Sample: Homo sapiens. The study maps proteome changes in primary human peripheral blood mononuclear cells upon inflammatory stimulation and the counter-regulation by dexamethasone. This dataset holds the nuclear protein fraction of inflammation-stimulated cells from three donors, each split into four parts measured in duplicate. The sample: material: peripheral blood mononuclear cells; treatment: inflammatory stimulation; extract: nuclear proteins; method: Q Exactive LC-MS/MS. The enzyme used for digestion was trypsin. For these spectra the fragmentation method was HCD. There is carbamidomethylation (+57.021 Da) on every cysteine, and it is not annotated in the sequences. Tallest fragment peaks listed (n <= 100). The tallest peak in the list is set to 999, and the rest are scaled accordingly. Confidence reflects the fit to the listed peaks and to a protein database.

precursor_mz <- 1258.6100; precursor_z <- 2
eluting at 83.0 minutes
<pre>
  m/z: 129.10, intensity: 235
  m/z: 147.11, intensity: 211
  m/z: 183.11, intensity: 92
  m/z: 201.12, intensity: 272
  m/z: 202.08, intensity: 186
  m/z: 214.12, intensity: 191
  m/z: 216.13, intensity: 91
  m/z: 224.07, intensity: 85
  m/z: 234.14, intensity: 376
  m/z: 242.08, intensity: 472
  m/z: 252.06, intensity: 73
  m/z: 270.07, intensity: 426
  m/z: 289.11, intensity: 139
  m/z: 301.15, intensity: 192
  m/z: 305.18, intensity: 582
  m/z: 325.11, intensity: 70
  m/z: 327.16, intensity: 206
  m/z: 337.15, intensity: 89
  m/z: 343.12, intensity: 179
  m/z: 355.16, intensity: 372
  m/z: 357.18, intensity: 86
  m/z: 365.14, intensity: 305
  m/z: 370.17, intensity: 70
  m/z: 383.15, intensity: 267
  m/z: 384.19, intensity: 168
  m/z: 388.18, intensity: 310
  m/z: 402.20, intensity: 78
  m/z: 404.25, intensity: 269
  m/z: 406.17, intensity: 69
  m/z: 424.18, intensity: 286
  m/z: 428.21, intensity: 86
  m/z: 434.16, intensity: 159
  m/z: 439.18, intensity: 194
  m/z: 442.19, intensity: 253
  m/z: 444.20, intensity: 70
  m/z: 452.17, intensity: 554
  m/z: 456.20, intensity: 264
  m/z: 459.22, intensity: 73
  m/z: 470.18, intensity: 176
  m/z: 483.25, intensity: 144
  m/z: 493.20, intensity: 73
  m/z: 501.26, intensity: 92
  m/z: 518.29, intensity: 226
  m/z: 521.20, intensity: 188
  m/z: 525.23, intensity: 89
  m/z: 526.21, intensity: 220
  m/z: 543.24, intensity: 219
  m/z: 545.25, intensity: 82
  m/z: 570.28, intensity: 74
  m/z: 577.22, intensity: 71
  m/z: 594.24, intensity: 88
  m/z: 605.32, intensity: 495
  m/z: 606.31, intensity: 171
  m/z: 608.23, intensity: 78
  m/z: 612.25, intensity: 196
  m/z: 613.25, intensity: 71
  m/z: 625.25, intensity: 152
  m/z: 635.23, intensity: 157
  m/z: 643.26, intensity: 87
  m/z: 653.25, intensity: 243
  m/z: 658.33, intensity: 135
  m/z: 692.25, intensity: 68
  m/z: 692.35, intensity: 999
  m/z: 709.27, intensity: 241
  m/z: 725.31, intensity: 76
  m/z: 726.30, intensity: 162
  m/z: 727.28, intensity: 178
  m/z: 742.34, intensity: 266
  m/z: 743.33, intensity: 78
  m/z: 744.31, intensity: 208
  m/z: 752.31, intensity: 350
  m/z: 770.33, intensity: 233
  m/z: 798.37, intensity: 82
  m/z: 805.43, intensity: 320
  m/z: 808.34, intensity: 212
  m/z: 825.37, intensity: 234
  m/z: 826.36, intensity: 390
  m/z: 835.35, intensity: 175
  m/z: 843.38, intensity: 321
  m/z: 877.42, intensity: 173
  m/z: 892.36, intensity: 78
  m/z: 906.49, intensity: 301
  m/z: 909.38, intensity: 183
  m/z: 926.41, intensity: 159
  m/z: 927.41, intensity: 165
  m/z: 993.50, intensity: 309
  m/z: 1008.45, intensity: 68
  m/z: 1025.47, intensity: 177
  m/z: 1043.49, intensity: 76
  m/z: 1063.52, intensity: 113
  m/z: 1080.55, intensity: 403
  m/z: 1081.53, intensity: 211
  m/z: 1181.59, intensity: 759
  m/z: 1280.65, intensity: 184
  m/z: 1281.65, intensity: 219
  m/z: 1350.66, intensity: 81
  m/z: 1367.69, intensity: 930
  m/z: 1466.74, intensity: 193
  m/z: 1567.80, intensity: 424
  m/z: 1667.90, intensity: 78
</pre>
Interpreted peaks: [(147.11, "y1 +K"), (234.14, "y2 +S"), (305.18, "y3 +A"), (404.25, "y4 +V"), (518.29, "y5 +N"), (605.32, "y6 +S"), (692.35, "y7 +S"), (805.43, "y8 +I"), (906.49, "y9 +T"), (1080.55, "y11 +SS"), (1181.59, "y12 +T"), (1367.69, "y14 +SV"), (1567.80, "y16 +TV"), (129.10, "y1-18"), (216.13, "y2-18"), (501.26, "y5-17"), (1063.52, "y11-17"), (1350.66, "y14-17"), (289.11, "int. SSN"), (301.15, "int. SNV"), (388.18, "int. SSNV"), (402.20, "int. LSSN")]
Likeliest peptide: [Acetyl]-M[Oxidation]SGDLSSNVTVSVTSSTISSNVASK
Probability: 99%
Modifications: acetylation on the N-terminus and oxidation on M1
Formula: C101H174N28O44S
Calculated monoisotopic mass: 2515.1959 Da
Mass error: +3.8 ppm
Matched intensity: 35%
Bonds covered: 13 of 24
Source protein: Keratin, type II cytoskeletal 2 epidermal (KRT2, P35908)
Protein positions: 491-515
Taxon: Homo sapiens
Measured neutral mass: 2515.205 Da
Order taken from the database: M1-V9, T10-V11, S12-V13